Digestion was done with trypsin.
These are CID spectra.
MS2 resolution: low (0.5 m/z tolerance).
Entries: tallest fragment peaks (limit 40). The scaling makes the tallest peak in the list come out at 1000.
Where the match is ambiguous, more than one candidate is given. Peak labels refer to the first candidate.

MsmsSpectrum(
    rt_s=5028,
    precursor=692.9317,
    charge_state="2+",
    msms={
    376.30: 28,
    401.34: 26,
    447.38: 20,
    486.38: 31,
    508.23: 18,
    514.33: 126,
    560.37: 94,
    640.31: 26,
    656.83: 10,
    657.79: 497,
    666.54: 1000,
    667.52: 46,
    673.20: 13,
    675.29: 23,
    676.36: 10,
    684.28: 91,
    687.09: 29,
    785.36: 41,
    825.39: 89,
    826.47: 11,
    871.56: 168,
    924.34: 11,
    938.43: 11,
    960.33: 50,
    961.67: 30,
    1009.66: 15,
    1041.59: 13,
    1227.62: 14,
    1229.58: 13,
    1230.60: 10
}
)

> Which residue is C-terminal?
Residue: lysine (K).

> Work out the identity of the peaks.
{"376.30": "y1 +K(+229.16)", "447.38": "y2 +A", "560.37": "y3 +I", "675.29": "y4 +D", "871.56": "y6 +PV", "401.34": "b2 +(+229.16)-NG", "514.33": "b3 +L", "825.39": "b6 +PVD", "1009.66": "b8 +IA", "486.38": "a3", "684.28": "precursor-18^2", "676.36": "y4+i", "826.47": "b6+i"}

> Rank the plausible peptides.
(+229.16)-NGLPVDIAK(+229.16)
ID confidence: high, 99%

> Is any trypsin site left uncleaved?
No.